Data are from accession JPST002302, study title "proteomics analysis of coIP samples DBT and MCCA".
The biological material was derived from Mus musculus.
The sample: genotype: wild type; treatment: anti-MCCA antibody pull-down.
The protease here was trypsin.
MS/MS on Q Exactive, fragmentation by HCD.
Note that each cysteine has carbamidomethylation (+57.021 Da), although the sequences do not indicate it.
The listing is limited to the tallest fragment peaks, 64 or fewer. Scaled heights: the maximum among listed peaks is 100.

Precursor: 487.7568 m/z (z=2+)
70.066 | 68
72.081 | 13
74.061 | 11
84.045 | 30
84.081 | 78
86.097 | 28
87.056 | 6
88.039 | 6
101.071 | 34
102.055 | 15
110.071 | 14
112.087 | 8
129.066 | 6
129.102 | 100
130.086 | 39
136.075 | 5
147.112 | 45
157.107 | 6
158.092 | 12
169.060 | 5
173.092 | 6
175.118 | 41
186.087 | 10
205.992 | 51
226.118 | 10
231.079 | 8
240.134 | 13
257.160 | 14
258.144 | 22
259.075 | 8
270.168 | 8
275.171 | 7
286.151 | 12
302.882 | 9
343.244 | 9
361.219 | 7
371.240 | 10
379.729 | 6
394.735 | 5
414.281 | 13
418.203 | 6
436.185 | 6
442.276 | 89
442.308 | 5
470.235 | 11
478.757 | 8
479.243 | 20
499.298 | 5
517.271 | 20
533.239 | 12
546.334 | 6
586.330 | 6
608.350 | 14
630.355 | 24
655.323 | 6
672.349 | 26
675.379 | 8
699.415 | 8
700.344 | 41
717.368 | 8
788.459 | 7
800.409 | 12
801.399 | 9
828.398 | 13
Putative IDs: {"EKGM[Oxidation]AAVPR": 0.95}
Modified residues: oxidation on M4
Molecular formula: C40H71N13O13S
Precursor error: -2.5 ppm
Protein's organism: Mus musculus
Precursor neutral mass: 973.499 Da
Peak annotations:
mz,ion
175.118,y(1)
371.240,y(3)
442.276,y(4)
257.160,y(5)²⁺
717.368,y(7)
258.144,b(2)
533.239,b(5)
157.107,y(1)-H2O
158.092,y(1)-NH3
700.344,y(7)-NH3
240.134,b(2)-H2O
102.055,a(1)
478.757,prec-H2O²⁺
479.243,prec-NH3²⁺
70.066,imm(P)
72.081,imm(V)
84.045,imm(E-H2O)
84.081,imm(K-NH3)
112.087,imm(R-NH3)